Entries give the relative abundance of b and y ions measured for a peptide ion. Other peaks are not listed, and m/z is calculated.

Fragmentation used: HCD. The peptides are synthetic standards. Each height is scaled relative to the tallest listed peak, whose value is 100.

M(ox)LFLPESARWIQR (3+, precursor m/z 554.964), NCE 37
	(175.119,32) [y1]
	(261.127,21) [b2]
	(303.178,4) [y2]
	(408.195,17) [b3]
	(416.262,4) [y3]
	(458.759,20) [y7++]
	(523.281,5) [y8++]
	(571.807,100) [y9++]
	(602.341,7) [y4]
	(628.349,54) [y10++]
	(701.883,95) [y11++]
	(758.442,18) [y5]
	(1142.607,5) [y9]

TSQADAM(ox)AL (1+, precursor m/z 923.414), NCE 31
	(317.146,28) [b3]
	(350.174,100) [y3]
	(388.183,44) [b4]
	(421.212,35) [y4]
	(503.210,56) [b5]
	(536.238,12) [y5]
	(574.247,76) [b6]
	(721.282,56) [b7]
	(735.334,21) [y7]
	(792.319,34) [b8]

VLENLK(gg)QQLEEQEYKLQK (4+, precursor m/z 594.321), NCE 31
	(147.113,40) [y1]
	(213.160,100) [b2]
	(275.171,14) [y2]
	(340.211,12) [y5++]
	(342.202,15) [b3]
	(388.255,21) [y3]
	(406.237,5) [b6++]
	(456.245,10) [b4]
	(468.761,16) [y7++]
	(470.267,29) [b7++]
	(516.350,19) [y4]
	(533.282,30) [y8++]
	(534.296,11) [b8++]
	(569.329,24) [b5]
	(597.804,70) [y9++]
	(602.651,22) [y13+++]
	(640.346,38) [y14+++]
	(654.346,75) [y10++]
	(678.360,34) [y15+++]
	(679.414,41) [y5]
	(718.375,53) [y11++]
	(721.374,54) [y16+++]
	(759.069,58) [y17+++]
	(782.404,80) [y12++]
	(808.456,42) [y6]
	(811.467,9) [b6]
	(903.473,70) [y13++]
	(936.515,26) [y7]
	(960.015,37) [y14++]
	(1017.037,27) [y15++]
	(1065.557,35) [y8]
	(1194.600,26) [y9]
	(1307.684,7) [y10]

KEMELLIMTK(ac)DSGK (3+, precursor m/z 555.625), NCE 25
	(147.113,1) [y1]
	(204.134,2) [y2]
	(291.166,6) [y3]
	(339.177,10) [y6++]
	(372.702,6) [b6++]
	(404.697,27) [y7++]
	(406.193,9) [y4]
	(429.244,5) [b7++]
	(461.239,11) [y8++]
	(517.781,1) [y9++]
	(518.228,7) [b4]
	(545.288,2) [b9++]
	(576.299,20) [y5]
	(631.312,40) [b5]
	(677.346,70) [y6]
	(744.396,100) [b6]
	(808.387,87) [y7]
	(857.480,48) [b7]
	(921.471,19) [y8]
	(988.521,6) [b8]

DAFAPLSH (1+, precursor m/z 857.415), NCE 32
	(156.077,33) [y1]
	(187.071,5) [b2]
	(243.109,63) [y2]
	(334.140,32) [b3]
	(356.193,7) [y3]
	(405.177,15) [b4]
	(453.246,100) [y4]
	(502.230,8) [b5]
	(524.283,20) [y5]
	(615.314,4) [b6]
	(671.351,4) [y6]
	(702.346,5) [b7]

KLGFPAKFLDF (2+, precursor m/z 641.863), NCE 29
	(166.086,16) [y1]
	(242.186,21) [b2]
	(281.113,35) [y2]
	(299.208,5) [b3]
	(394.197,6) [y3]
	(419.229,3) [y7++]
	(445.268,12) [b8++]
	(446.276,48) [b4]
	(501.810,29) [b9++]
	(541.266,5) [y4]
	(543.329,3) [b5]
	(559.324,100) [b10++]
	(614.366,12) [b6]
	(669.361,10) [y5]
	(740.398,4) [y6]
	(742.461,24) [b7]
	(837.451,86) [y7]
	(889.529,15) [b8]
	(984.519,7) [y8]
	(1002.614,20) [b9]
	(1041.540,40) [y9]
	(1117.641,3) [b10]
	(1154.625,24) [y10]

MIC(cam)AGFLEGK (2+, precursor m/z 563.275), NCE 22
	(147.113,1) [y1]
	(204.134,6) [y2]
	(245.132,37) [b2]
	(333.177,4) [y3]
	(405.162,16) [b3]
	(441.213,31) [y8++]
	(446.261,4) [y4]
	(476.200,4) [b4]
	(497.755,11) [y9++]
	(533.221,1) [b5]
	(593.329,2) [y5]
	(650.351,23) [y6]
	(680.289,1) [b6]
	(721.388,23) [y7]
	(793.374,1) [b7]
	(881.419,100) [y8]
	(922.416,2) [b8]
	(994.503,8) [y9]

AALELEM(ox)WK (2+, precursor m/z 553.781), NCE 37
	(143.081,74) [b2]
	(147.113,23) [y1]
	(256.166,37) [b3]
	(333.192,78) [y2]
	(361.681,2) [y5++]
	(385.208,12) [b4]
	(480.228,58) [y3]
	(482.744,2) [y7++]
	(518.263,1) [y8++]
	(609.270,49) [y4]
	(627.335,1) [b6]
	(722.354,100) [y5]
	(851.397,73) [y6]
	(964.481,18) [y7]
	(1035.518,3) [y8]

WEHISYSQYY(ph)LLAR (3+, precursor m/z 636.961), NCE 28
	(175.119,23) [y1]
	(246.156,34) [y2]
	(359.240,33) [y3]
	(439.712,41) [y6++]
	(452.203,6) [b7++]
	(453.188,17) [b3]
	(472.324,47) [y4]
	(503.742,3) [y7++]
	(516.233,4) [b8++]
	(566.272,14) [b4]
	(653.304,14) [b5]
	(715.354,92) [y5]
	(719.279,7) [b10++]
	(816.367,13) [b6]
	(878.417,100) [y6]
	(903.400,14) [b7]
	(1031.458,17) [b8]
	(1093.508,3) [y8]
	(1194.521,4) [b9]

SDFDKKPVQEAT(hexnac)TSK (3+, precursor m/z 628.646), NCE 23
	(203.066,1) [b2]
	(465.162,1) [b4]
	(623.309,3) [b11++]
	(710.388,2) [y11++]
	(721.352,2) [b6]
	(767.902,3) [y12++]
	(841.436,100) [y13++]